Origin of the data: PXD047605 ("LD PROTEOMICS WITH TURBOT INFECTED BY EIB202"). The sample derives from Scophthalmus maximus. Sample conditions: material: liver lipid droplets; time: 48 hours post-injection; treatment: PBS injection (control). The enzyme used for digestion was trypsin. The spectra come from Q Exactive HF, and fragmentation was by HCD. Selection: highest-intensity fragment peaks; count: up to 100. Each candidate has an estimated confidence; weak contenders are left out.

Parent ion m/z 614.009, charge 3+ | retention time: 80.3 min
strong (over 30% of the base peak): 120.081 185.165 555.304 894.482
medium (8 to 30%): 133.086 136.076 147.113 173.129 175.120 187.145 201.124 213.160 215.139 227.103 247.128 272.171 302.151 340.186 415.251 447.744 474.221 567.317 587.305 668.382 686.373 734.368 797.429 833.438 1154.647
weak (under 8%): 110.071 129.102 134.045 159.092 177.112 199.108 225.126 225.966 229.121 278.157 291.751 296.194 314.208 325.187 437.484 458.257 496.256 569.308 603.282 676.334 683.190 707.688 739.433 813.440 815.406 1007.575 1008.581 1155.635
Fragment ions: y1 +R (175.120) | y2 +P (272.171) | y4 +PW (555.304) | y4++ (278.157) | y5 +L (668.382) | y6 +E (797.429) | y7 +P (894.482) | y7++ (447.744) | y8 +L (1007.575) | y9 +F (1154.647) | b2 +LV (213.160) | b5 +SSA (458.257) | b6 +E (587.305) | b7 +V (686.373) | b8 +F (833.438) | y9-NH3++ (569.308) | a2 (185.165) | PE-CO internal (199.108) | EV-CO internal (201.124) | PE internal (227.103) | EV internal (229.121) | LPE internal (340.186) | imm. F (120.081) | imm. W (159.092) | y8 M+1 (1008.581)
Interpretation: LVSSAEVFLPELPWPR (prob. 90%)
Chemical formula: C88H134N20O23
Explained intensity: 66%
Bonds covered: 11 of 15
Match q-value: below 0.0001